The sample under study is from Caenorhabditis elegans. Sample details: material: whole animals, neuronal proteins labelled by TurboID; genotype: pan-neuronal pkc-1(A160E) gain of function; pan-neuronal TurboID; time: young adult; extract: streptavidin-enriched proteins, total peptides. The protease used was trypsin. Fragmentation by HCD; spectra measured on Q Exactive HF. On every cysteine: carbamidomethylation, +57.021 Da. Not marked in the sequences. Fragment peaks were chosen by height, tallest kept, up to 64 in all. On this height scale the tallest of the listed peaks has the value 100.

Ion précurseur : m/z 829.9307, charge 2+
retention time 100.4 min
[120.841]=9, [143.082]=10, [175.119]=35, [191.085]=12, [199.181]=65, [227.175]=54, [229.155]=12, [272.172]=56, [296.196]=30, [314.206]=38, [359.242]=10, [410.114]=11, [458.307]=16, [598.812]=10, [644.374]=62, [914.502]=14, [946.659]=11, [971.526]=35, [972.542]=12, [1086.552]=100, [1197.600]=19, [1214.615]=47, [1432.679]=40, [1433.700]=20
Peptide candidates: {"IISMQN[Deamidated]GGNVGEVLAR": "firm, 99%"}
Precursor mass error: +0.7 ppm; Cleavages seen: 10 of 15; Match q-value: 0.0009; Organism: Caenorhabditis elegans; Order not shown by the fragments: G8-V10, G11-E12, L14-A15
Peak identities:
[120.841]=9 = ?, [143.082]=10 = ?, [175.119]=35 = y1, [191.085]=12 = ?, [199.181]=65 = a2, [227.175]=54 = b2, [229.155]=12 = ?, [272.172]=56 = ?, [296.196]=30 = b3-H2O, [314.206]=38 = b3, [359.242]=10 = y3, [410.114]=11 = ?, [458.307]=16 = y4, [598.812]=10 = y12-H2O²⁺, [644.374]=62 = y6, [914.502]=14 = y9, [946.659]=11 = ?, [971.526]=35 = y10, [972.542]=12 = ?, [1086.552]=100 = y11, [1197.600]=19 = y12-NH3, [1214.615]=47 = y12, [1432.679]=40 = y14, [1433.700]=20 = ?